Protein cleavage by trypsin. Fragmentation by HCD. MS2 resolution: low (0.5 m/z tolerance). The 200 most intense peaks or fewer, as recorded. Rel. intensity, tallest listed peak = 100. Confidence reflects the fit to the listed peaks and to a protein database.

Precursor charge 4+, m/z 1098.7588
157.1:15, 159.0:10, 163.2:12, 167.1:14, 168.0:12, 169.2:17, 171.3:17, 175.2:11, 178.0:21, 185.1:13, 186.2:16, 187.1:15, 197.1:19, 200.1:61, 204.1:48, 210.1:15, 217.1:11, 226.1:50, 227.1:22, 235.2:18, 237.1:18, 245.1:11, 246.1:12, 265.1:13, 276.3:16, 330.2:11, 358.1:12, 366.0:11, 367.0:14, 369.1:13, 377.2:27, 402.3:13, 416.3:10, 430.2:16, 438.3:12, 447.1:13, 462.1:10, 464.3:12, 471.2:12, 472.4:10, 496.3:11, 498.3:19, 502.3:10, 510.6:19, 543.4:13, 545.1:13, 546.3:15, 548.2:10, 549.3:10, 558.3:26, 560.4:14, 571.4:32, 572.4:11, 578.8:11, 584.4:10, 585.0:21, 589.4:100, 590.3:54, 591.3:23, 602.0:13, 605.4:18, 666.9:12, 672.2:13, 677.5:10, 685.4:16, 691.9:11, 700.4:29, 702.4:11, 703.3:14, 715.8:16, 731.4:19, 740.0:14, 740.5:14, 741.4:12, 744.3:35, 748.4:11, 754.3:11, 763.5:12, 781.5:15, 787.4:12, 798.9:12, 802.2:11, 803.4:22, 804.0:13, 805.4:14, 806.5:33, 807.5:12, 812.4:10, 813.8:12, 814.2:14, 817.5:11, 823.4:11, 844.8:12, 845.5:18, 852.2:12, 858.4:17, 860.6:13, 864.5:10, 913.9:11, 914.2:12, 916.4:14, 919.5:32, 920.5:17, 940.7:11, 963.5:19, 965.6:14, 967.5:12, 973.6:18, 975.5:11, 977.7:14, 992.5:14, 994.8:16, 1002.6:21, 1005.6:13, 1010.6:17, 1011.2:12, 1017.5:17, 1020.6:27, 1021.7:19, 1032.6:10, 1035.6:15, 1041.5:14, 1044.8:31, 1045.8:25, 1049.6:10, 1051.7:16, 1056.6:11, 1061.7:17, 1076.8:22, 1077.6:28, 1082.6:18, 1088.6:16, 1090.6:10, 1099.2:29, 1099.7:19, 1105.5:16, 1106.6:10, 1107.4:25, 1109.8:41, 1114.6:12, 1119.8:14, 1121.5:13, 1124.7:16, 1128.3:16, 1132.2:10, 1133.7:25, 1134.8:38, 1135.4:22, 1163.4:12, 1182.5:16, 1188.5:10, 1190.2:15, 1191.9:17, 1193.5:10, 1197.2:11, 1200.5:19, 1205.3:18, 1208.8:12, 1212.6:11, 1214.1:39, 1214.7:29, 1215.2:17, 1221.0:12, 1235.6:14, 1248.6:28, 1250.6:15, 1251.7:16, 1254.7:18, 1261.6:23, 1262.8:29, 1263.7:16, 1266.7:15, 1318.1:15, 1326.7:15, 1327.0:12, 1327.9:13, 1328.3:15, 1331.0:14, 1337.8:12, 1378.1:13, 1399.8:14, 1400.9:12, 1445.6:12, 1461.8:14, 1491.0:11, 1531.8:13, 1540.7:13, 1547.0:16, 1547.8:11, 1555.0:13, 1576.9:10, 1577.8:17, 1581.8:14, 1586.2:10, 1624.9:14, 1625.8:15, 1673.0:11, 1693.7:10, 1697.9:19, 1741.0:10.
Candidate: [Carbamyl]-RPC[Carbamidomethyl]FSDLTLDETYVPKPFDGESFTFHADIC[Carbamidomethyl]TLPDTEK - medium
Measured neutral mass: 4391.006 Da
Assigned peaks: y2 = 276.3 | y3 = 377.2 | y5 = 589.4 | y6 = 702.4 | y7 = 803.4 | y8 = 963.5 | y11 = 1262.8 | y12 = 1399.8 | y21²⁺ = 1214.1 | y23²⁺ = 1327.0 | b1 = 200.1 | b6 = 806.5 | b7 = 919.5 | b8 = 1020.6 | b9 = 1133.7 | b10 = 1248.6 | b14 = 1741.0 | b19²⁺ = 1163.4 | y5-H2O = 571.4 | y5-H2O 13C = 572.4 | b6 13C = 807.5 | b7 13C = 920.5 | b8 13C = 1021.7 | y11 13C = 1263.7 | y12 13C = 1400.9